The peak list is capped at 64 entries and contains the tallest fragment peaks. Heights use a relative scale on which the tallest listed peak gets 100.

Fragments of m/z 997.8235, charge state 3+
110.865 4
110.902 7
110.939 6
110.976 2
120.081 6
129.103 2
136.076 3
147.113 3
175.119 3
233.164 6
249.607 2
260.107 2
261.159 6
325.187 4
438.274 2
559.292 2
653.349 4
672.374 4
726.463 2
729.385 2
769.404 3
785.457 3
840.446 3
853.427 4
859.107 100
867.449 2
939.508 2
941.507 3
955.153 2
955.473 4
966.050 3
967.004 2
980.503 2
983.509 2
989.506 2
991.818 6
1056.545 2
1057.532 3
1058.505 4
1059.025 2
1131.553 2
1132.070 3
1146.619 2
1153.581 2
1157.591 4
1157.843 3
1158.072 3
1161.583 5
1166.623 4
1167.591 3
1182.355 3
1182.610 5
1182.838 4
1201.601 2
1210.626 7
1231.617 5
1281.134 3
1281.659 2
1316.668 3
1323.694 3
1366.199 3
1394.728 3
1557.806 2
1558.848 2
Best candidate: EATDPRPYEAENAIESWRTSVETALR
Certainty: possible
Could also be: none found
Neutral mass: 2990.449 Da
What each peak is: 136.076 = immonium Y, 175.119 = y1, 653.349 = y11++, 967.004 = y17++, 991.818 = precursor-H2O+++, 1058.505 = b18++, 1161.583 = y20++

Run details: Organism(s): Mus musculus. The sample: strain: C57BL/10J; extract: SDS lysate, MED FASP LysC and trypsin digest. The digest was prepared with trypsin. Mass spectrometer Q Exactive HF, fragmentation HCD.